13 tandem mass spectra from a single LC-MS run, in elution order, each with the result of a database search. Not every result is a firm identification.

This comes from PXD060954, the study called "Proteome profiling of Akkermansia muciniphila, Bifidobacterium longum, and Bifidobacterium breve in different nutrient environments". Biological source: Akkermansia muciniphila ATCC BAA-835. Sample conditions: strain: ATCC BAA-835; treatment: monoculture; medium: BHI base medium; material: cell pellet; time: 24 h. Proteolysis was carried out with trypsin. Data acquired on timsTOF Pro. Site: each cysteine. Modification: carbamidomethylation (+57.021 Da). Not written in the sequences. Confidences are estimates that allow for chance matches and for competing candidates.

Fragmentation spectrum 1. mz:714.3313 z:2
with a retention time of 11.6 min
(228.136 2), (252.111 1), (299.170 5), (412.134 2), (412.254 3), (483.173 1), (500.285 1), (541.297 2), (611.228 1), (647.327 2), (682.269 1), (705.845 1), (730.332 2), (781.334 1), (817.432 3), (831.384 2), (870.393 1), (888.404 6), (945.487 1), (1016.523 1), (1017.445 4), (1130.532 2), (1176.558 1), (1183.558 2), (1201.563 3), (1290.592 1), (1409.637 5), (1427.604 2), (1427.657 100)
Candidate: HNCAQAVCAALGR [90%]
Fragment annotation:
b2+ 252.111
b3+ 412.134
b4+ 483.173
b5+ 611.228
y6+ 647.327
b6+ 682.269
b7+ 781.334
y8+ 817.432
y9+ 945.487
y10+ 1016.523
y11+ 1176.558
y12+ 1290.592
p+ 1427.657

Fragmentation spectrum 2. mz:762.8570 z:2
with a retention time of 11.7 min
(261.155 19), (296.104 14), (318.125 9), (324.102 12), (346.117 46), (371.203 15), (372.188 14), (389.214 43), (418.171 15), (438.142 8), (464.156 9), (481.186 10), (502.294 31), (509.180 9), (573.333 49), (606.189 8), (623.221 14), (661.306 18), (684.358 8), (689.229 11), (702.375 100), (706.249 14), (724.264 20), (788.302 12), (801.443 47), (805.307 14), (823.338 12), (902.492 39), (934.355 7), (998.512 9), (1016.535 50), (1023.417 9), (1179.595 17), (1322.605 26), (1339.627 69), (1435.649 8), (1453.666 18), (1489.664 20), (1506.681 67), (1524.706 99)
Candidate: ANCYNTVEAIQNK [99%]
Fragment annotation:
y2+ 261.155
internal CY-CO 296.104
a3+ 318.125
internal CY 324.102
b3+ 346.117
y3-H2O+ 371.203
y3-NH3+ 372.188
y3+ 389.214
internal NCY 438.142
a4+ 481.186
y4+ 502.294
b4+ 509.180
y5+ 573.333
b5-NH3+ 606.189
b5+ 623.221
y11-H2O++ 661.306
y6+ 702.375
b6+ 724.264
y7+ 801.443
b7+ 823.338
y8+ 902.492
y9+ 1016.535
b9+ 1023.417
y10+ 1179.595
y11-NH3+ 1322.605
y11+ 1339.627
y12-H2O+ 1435.649
y12+ 1453.666
p+ 1524.706

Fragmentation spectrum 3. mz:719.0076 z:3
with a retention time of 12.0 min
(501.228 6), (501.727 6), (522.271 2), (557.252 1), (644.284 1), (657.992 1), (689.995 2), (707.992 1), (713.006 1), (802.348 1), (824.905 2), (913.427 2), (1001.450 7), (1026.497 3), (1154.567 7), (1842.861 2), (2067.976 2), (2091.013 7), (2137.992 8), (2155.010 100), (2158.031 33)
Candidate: SPQLKDDELQPM(+15.99)LHCAEK [90%]
Fragment annotation:
y8++ 501.228
y8++ isotope 501.727
y5+ 644.284
y17+++ 689.995
p-H2O+++ 713.006
b14++ 824.905
b8+ 913.427
y8+ 1001.450
b9+ 1026.497
b10+ 1154.567
y15+ 1842.861
y17+ 2067.976
p+ 2155.010

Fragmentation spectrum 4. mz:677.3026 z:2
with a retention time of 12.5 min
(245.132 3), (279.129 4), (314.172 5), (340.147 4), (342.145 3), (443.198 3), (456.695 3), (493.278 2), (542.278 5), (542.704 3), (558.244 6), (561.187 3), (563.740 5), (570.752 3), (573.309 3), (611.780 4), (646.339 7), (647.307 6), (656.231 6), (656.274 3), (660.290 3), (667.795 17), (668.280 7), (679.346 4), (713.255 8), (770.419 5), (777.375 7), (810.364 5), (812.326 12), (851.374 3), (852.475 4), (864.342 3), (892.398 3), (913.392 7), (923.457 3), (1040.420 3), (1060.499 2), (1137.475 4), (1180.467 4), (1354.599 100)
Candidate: DVVEVVGDM(+15.99)CSK [90%]
Fragment annotation:
b3+ 314.172
b5+ 542.278
y5+ 656.231
y6+ 713.255
y7+ 812.326
y9+ 1040.420

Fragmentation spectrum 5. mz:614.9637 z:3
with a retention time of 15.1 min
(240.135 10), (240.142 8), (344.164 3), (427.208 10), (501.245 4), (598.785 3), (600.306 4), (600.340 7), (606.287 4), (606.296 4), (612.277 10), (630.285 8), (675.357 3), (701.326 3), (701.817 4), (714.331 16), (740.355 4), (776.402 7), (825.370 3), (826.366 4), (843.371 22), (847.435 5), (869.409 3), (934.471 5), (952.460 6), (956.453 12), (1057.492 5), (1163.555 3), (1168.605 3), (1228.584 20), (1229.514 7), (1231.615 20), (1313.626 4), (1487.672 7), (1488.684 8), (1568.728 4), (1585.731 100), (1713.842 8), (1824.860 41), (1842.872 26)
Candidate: EKPSSAWTLETWHDR [99%]
Fragment annotation:
b2-H2O+ 240.135
y3+ 427.208
b6+ 600.306
internal PSSAWT 630.285
y11++ 701.326
y5+ 714.331
y6-H2O+ 825.370
b14-NH3++ 826.366
y6+ 843.371
b8-H2O+ 869.409
y7+ 956.453
y8+ 1057.492
y12+ 1488.684
y13-NH3+ 1568.728
y13+ 1585.731
y14+ 1713.842
p+ 1842.872

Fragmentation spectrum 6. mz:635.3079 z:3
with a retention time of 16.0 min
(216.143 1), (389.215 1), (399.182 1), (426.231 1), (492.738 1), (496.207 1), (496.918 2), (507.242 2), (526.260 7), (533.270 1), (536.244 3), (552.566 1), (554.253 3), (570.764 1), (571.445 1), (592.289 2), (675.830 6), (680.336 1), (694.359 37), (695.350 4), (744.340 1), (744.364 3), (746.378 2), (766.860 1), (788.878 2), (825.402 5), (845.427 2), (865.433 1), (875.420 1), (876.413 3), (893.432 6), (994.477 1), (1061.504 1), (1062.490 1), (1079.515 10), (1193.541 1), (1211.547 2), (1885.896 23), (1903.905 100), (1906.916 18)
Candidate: ESLSHPIEWMPAHVDR [90%]
Fragment annotation:
y3+ 389.215
b4-H2O+ 399.182
a5+ 526.260
b5-H2O+ 536.244
b5+ 554.253
y9++ 570.764
y15+++ 592.289
y11++ 675.830
y6+ 694.359
y12++ 744.364
b7-H2O+ 746.378
y7+ 825.402
a8+ 865.433
b8-H2O+ 875.420
b8+ 893.432
b9-H2O+ 1061.504
b9+ 1079.515
p+ 1903.905

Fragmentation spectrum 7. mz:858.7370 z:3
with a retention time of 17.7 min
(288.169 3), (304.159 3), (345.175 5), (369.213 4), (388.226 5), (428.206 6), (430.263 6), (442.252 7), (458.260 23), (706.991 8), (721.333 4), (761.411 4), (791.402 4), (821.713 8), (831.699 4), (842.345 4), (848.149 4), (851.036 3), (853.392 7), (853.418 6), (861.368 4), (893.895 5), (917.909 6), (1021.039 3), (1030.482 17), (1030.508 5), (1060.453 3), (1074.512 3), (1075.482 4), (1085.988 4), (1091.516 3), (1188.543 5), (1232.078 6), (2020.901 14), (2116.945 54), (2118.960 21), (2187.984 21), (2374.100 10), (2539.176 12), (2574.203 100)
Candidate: LSSVAPAYACLGNHDMALADNVER [60%]
Fragment annotation:
y2+ 304.159
internal SSVA 345.175
b4-H2O+ 369.213
a5+ 430.263
b5+ 458.260
y13++ 721.333
y20-NH3++ 1085.988
y19+ 2116.945
y20+ 2187.984
y22+ 2374.100
p+ 2574.203

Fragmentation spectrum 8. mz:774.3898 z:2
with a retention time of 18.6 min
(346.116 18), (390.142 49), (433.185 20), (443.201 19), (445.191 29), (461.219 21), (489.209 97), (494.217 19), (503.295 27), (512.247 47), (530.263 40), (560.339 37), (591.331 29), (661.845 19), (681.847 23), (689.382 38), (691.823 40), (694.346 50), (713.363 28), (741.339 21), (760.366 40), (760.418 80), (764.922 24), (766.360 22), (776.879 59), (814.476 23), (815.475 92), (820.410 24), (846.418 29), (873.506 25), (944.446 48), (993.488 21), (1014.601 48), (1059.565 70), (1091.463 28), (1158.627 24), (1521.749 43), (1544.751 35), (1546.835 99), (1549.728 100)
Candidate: GCATVGEIAESLNVK [90%]
Fragment annotation:
b4+ 390.142
a5+ 461.219
b5+ 489.209
y5+ 560.339
y6+ 689.382
y7+ 760.418
y8+ 873.506
y10+ 1059.565
y11+ 1158.627

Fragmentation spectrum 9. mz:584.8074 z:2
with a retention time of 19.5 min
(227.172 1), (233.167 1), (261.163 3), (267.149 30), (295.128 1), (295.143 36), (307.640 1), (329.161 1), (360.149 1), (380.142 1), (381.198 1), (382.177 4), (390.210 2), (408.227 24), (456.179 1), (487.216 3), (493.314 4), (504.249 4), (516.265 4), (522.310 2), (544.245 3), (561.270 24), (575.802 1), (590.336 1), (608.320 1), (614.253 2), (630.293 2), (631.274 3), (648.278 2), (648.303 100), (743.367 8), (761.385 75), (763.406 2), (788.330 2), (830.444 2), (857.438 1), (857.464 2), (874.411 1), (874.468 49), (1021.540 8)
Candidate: FFLLSGNTNR [99%]
Fragment annotation:
a2+ 267.149
b2+ 295.143
internal SGNT 360.149
y7++ 381.198
y3+ 390.210
b3+ 408.227
y4-NH3+ 487.216
y4+ 504.249
y5-NH3+ 544.245
y5+ 561.270
p-H2O++ 575.802
b5-H2O+ 590.336
y6-H2O+ 630.293
y6-NH3+ 631.274
y6+ 648.303
y7-H2O+ 743.367
y7+ 761.385
y8-NH3+ 857.438
y8+ 874.468
y9+ 1021.540

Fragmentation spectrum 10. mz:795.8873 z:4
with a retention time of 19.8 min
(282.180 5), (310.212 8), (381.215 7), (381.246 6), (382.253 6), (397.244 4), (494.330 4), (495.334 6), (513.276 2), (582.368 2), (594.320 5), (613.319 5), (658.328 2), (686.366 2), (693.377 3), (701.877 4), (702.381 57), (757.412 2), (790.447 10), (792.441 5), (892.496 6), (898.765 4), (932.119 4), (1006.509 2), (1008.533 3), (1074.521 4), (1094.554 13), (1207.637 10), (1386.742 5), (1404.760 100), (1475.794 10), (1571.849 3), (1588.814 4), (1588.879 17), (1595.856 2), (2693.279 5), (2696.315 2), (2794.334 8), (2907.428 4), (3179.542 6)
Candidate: ICLTPEDEGTHELGLSIVDADGTPLDKER [60%]
Fragment annotation:
y12++ 658.328
y6+ 757.412
y26+++ 932.119
y25+ 2693.279
y26+ 2794.334
y27+ 2907.428

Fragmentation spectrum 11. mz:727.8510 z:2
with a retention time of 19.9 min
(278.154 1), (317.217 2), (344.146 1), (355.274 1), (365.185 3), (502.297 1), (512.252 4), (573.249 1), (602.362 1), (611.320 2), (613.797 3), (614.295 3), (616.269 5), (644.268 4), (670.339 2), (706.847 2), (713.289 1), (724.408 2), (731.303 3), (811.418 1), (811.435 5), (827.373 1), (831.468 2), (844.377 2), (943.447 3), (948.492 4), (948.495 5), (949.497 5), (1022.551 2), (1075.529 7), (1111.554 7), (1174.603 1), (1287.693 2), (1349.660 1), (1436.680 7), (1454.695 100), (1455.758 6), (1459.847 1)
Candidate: DLDYHSLVFSMK [99%]
Fragment annotation:
y2+ 278.154
b3+ 344.146
y3+ 365.185
y4+ 512.252
y5+ 611.320
y10++ 613.797
y10++ isotope 614.295
a5+ 616.269
b5+ 644.268
y11++ 670.339
b6-H2O+ 713.289
y6+ 724.408
b6+ 731.303
y7+ 811.435
b7+ 844.377
b8+ 943.447
y8+ 948.495
y8+ isotope 949.497
y9+ 1111.554
p+ 1454.695

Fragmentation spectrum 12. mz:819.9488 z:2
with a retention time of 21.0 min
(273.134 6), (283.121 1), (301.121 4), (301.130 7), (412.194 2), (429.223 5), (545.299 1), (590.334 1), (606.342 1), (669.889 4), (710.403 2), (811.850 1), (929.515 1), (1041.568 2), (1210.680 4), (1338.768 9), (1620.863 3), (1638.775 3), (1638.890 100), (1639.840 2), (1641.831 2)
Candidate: NWKPALAAIEQELR [90%]
Fragment annotation:
a2+ 273.134
b2-H2O+ 283.121
b2+ 301.130
b3-NH3+ 412.194
b3+ 429.223
y4+ 545.299
y12++ 669.889
b6+ 710.403
y8+ 929.515
y11+ 1210.680
y12+ 1338.768
p+ 1638.890

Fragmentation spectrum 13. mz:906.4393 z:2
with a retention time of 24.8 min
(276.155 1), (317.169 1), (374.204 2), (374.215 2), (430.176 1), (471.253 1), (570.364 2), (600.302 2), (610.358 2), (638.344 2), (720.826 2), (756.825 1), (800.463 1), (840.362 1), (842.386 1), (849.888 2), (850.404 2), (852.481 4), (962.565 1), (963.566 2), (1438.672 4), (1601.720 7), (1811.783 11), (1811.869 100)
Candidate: LPYPEFMESITDLEK [90%]
Fragment annotation:
y2+ 276.155
b3+ 374.204
b4+ 471.253
b5+ 600.302
y14++ 849.888
y12+ 1438.672
y13+ 1601.720
p+ 1811.869